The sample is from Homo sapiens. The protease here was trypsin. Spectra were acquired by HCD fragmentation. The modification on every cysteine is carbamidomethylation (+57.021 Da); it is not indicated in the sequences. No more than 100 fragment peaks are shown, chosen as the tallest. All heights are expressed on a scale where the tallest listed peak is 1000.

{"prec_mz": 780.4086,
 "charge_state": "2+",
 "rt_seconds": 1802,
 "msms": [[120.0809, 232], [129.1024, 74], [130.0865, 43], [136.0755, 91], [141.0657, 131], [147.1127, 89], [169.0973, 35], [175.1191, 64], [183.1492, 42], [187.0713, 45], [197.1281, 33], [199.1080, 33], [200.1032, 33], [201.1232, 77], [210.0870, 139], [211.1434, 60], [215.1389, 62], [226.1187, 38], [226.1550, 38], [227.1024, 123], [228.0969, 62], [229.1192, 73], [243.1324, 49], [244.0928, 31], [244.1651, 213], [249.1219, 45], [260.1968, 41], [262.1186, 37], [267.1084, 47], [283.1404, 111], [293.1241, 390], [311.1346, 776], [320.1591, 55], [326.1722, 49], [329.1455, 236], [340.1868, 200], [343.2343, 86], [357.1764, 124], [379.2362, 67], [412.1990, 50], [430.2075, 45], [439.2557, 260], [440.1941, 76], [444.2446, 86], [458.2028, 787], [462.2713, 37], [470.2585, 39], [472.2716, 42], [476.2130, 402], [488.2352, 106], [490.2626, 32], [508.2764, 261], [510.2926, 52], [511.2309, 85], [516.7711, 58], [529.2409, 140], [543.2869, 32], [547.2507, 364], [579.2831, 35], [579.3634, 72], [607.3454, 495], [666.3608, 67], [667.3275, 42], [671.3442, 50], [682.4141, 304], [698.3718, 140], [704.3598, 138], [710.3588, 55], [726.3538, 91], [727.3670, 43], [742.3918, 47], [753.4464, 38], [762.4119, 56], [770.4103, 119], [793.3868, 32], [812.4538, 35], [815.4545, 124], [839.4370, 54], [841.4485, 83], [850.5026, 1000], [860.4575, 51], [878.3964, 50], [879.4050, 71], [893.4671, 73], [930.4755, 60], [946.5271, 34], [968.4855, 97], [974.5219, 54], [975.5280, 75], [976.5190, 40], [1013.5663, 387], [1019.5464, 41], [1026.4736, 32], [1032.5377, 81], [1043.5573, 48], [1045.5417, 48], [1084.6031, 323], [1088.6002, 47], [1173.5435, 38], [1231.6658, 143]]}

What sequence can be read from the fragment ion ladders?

The precursor at m/z 780.4086, charge 2+, has a neutral mass of 1558.803 Da.

y ladder, read from the C-terminal end, beginning with water plus a proton (19.018):
y1 147.1127: +128.0949 = K
y2 244.1651: +97.0524 = P
y3 343.2343: +99.0692 = V
y4 472.2716: +129.0373 = E
y6 682.4141: +210.1425 = a gap (could be L/I + P, in either order)
y7 753.4464: +71.0323 = A
y8 850.5026: +97.0562 = P
y9 1013.5663: +163.0637 = Y
y10 1084.6031: +71.0368 = A
y11 1231.6658: +147.0627 = F
Spacing between the final y ion and MH+: 328.14 = a gap (residues unknown)

b series | from N-terminus | start H+ (1.007):
b1 141.0657: +140.0584 = P with the terminal +43.01
b2 228.0969: +87.0312 = S
b3 329.1455: +101.0486 = T
b4 476.2130: +147.0675 = F
b5 547.2507: +71.0377 = A
b? 878.3964: +331.1457 = a gap (residues unknown)

What the steps support is (+43.01)-PSTFAYPA{210.1425}EVPK; they leave the rest open.

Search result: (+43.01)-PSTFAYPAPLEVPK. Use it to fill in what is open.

The gap of 210.1425 is PL, calculated 210.137.
The peptide's calculated mass is 1558.803 Da.

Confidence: 99%
Annotation: imm. F 120.0809; y1-H2O 129.1024; y1-NH3 130.0865; imm. Y 136.0755; b1 141.0657; y1 147.1127; internal PA 169.0973; internal PL-CO 183.1492; internal VP 197.1281; a2 200.1032; internal EV-CO 201.1232; b2-H2O 210.0870; internal PL 211.1434; internal LE-CO 215.1389; y2-H2O 226.1550; b2 228.0969; internal EV 229.1192; internal LE 243.1324; y2 244.1651; internal TF 249.1219; b3-H2O 311.1346; internal TFA 320.1591; internal EVP 326.1722; b3 329.1455; internal PLE 340.1868; y3 343.2343; internal PAPL 379.2362; internal PLEV 439.2557; b4-H2O 458.2028; y4 472.2716; b4 476.2130; internal PAPLE 508.2764; b5-H2O 529.2409; b5 547.2507; internal PAPLEV 607.3454; y6 682.4141; y7 753.4464; y8 850.5026; b8 878.3964; y9 1013.5663; y10 1084.6031; y11 1231.6658